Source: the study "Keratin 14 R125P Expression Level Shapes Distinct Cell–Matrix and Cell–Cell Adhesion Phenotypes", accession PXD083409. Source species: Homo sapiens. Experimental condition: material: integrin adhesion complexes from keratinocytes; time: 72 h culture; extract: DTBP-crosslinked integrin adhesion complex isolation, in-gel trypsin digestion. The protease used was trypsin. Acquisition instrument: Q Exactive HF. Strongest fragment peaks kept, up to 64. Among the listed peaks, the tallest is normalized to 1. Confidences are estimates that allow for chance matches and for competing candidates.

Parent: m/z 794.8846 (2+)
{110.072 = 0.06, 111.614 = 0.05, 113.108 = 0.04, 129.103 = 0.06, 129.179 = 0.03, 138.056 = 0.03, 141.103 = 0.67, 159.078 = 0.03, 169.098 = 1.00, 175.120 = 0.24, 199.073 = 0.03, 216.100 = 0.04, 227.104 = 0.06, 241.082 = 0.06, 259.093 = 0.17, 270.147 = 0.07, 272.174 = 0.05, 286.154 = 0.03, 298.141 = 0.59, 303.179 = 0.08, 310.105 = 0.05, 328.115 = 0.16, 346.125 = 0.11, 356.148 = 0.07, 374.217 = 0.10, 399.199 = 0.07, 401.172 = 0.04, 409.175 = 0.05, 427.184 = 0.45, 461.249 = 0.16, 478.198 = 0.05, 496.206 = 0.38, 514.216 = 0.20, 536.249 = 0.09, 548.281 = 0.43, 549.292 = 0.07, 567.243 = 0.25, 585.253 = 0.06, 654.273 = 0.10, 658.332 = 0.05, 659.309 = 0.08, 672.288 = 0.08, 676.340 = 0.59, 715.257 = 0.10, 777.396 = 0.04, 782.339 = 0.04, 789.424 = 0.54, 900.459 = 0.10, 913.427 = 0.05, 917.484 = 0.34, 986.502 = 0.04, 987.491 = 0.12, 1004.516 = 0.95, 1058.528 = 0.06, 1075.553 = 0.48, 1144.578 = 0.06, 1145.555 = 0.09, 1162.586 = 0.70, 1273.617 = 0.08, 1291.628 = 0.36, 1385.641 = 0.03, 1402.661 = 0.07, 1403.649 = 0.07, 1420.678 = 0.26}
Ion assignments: y1 +R 175.12, y2 +Q 303.18, y3 +A 374.22, y4 +S 461.25, y5 +S 548.28, y6 +Q 676.34, y7 +I 789.42, y8 +Q 917.48, y9 +S 1004.52, y10 +A 1075.55, y11 +S 1162.59, y12 +E 1291.63, y13 +E 1420.68, b2 +[Delta:H(2)C(2)]-AA 169.10, b3 +E 298.14, b4 +E 427.18, b5 +S 514.22, b6 +A 585.25, b7 +S 672.29, b9 +QI 913.43, y2-NH3 286.15, y6-H2O 658.33, y6-NH3 659.31, y8-NH3 900.46, y9-H2O 986.50, y9-NH3 987.49, y10-NH3 1058.53, y11-H2O 1144.58, y11-NH3 1145.56, y12-H2O 1273.62, y13-H2O 1402.66, y13-NH3 1403.65, b4-H2O 409.18, b5-H2O 496.21, b6-H2O 567.24, b7-H2O 654.27, b8-H2O 782.34, a2 141.10, a3 270.15, int. SA 159.08, int. SQ 216.10, int. EE-H2O 241.08, int. EE 259.09, int. EES-H2O 328.12, int. EES 346.13
Rank 1: [Delta:H(2)C(2)]-AAEESASQIQSSAQR (prob. 90%)
Modifications: an acetaldehyde adduct on the N-terminus
Theoretical neutral mass: 1587.7489 Da
Mass error: +3.6 ppm
Explained intensity: 91%
Backbone bonds with an ion: 13 of 14
Protein match: Laminin subunit beta-3 (LAMB3, Q13751)
Measured neutral mass: 1587.755 Da